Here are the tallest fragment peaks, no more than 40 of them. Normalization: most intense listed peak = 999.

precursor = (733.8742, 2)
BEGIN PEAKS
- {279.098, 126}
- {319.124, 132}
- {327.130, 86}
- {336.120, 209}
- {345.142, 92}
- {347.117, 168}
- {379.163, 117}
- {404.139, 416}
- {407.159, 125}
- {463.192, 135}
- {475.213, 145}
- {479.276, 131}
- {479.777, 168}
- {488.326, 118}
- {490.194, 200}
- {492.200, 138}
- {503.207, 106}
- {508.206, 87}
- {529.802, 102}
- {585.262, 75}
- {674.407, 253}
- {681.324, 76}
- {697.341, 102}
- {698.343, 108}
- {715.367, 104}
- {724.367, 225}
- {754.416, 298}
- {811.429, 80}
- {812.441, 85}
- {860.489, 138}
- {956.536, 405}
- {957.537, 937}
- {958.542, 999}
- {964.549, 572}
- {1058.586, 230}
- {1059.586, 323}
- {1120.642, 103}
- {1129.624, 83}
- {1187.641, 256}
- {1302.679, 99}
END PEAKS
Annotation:
| m/z | ion |
|---|---|
| 754.42 | y6 |
| 964.55 | y8 |
| 1120.64 | y10 |
| 347.12 | b2 |
| 404.14 | b3 |
| 503.21 | b4 |
| 319.12 | a2 |
| 475.21 | a4 |
Interpretation: C[+57.0215]WGVPIPVFYTK
Reliability: 90%
Also possible: none
Modified residues: carbamidomethylation on C1
Calculated mass: 1465.7428 Da
Intensity explained: 23%
Bonds covered: 4 of 11
Order not shown by the fragments: C1-W2, P5-I6, P7-K12
Another precursor seems to contribute: YDGATPWWNLLK/2 at m/z 732.37, with b2 279.10, b3 336.12, b4 407.16, b5 508.21, y7 956.54

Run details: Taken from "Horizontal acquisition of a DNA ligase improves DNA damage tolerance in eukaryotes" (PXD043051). Taxonomy: Adineta vaga. Sample details: material: whole animal soluble protein extract. Digested with trypsin. Mass spectrometer used: timsTOF Pro.